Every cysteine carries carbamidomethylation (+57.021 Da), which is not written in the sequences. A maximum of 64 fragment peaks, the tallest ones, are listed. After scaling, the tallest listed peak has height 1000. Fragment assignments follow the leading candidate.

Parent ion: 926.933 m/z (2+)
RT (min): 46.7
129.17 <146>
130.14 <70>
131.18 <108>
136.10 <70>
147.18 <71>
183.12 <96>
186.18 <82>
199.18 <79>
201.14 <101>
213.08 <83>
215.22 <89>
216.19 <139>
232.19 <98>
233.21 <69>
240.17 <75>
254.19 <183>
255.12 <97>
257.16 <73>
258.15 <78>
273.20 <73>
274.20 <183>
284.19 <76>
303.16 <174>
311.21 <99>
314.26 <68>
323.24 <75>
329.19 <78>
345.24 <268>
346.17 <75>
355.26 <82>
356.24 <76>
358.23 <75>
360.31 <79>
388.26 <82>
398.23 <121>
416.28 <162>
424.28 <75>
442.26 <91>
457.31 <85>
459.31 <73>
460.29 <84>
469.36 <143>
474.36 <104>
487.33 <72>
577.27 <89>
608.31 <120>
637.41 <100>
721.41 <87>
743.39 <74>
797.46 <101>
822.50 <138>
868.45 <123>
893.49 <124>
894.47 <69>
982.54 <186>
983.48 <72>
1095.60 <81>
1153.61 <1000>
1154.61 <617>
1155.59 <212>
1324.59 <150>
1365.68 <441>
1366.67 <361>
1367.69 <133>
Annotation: y1 +K (147.18) | y4 +AAA (360.31) | y5 +N (474.36) | y6 +Y (637.41) | y7 +C (797.46) | y8 +A (868.45) | y9 +N (982.54) | y10 +L (1095.60) | y12 +DN (1324.59) | b2 +LC (274.20) | b3 +A (345.24) | b4 +A (416.28) | y1-H2O (129.17) | y2-NH3 (201.14) | y5-NH3 (457.31) | b2-NH3 (257.16) | b4-H2O (398.23) | a4 (388.26) | immonium Y (136.10) | y9 M+1 (983.48)
Proposed peptide: LCAAIDNLNACYNAAAK - firm, 99%
Mods: only the fixed ones | Calculated mass: 1851.8608 Da | Intensity explained: 27% | Backbone bonds with an ion: 12 of 16 | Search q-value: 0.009 | Protein's organism: Exaiptasia diaphana | Precursor neutral mass: 1851.851 Da | Residues whose order the peaks leave open: L1-C2, D6-N7

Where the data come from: This one is from Exaiptasia diaphana. The sample: material: host tissue fraction (symbionts removed). Cleavage enzyme: trypsin. Mass spectrometer Orbitrap Fusion Lumos, fragmentation HCD. Fragments were measured at unit resolution, so match them within 0.5 m/z.